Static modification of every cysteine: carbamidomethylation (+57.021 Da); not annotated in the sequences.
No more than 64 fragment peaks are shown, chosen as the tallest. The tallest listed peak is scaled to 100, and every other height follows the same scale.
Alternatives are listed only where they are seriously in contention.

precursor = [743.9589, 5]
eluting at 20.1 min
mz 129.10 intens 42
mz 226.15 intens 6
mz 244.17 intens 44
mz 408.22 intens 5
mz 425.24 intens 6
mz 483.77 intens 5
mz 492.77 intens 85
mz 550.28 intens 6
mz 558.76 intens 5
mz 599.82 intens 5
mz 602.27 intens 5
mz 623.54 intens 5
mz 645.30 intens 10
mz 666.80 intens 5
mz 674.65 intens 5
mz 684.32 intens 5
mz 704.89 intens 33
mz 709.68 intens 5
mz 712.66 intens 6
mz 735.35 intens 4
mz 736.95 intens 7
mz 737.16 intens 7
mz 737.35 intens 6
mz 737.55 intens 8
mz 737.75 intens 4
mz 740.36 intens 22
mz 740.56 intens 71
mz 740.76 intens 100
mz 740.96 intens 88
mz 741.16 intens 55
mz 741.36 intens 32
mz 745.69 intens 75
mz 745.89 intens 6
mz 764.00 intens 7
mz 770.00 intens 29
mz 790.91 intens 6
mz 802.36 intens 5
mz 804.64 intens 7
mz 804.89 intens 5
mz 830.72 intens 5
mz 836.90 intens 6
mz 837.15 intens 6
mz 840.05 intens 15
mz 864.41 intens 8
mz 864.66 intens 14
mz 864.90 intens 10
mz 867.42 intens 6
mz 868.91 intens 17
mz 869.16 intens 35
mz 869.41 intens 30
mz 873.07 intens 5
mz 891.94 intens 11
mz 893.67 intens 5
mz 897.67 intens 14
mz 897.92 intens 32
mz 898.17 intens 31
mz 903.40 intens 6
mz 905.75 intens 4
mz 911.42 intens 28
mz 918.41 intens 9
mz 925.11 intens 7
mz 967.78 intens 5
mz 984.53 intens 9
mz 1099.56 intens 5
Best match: KDEEKGKEGDSEKESEKSDGDPIVDPEKEKEPK
How sure: 90%
Lower-ranked matches: nothing close
Chemical formula: C154H251N41O65 | Monoisotopic mass: 3714.7596 Da | Precursor mass error: -0.4 ppm | Share of listed intensity explained: 64% | Species: Homo sapiens | Measured neutral mass: 3714.758 Da
Marked peaks:
- y1-H2O, 129.10
- y2-H2O, 226.15
- y2, 244.17
- b7^2, 408.22
- int(DPIV), 425.24
- y8-H2O^2, 483.77
- y8^2, 492.77
- y9^2, 550.28
- b10^2, 558.76
- y10^2, 599.82
- b11^2, 602.27
- b17^3, 645.30
- b12^2, 666.80
- y12^2, 704.89
- y19^3, 709.68
- b19^3, 712.66
- p-H2O^5, 740.36
- p-NH3^5, 740.56
- p-NH3^5 isotope, 740.76
- p-NH3^5 2nd isotope, 740.96
- p-NH3^5 3rd isotope, 741.16
- b21^3, 770.00
- y14^2, 790.91
- b22^3, 802.36
- b23^3, 840.05
- y23^3, 867.42
- b24^3, 873.07
- y16^2, 891.94
- b16^2, 903.40
- b25^3, 911.42
- y26^3, 967.78
- y8, 984.53
- y9, 1099.56

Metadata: This one is from Homo sapiens. Experimental condition: method: strong cation exchange fractionation; extract: strong cation exchange peptide fraction; fraction: SCX fraction 5. The protease here was trypsin. Fragmentation | HCD.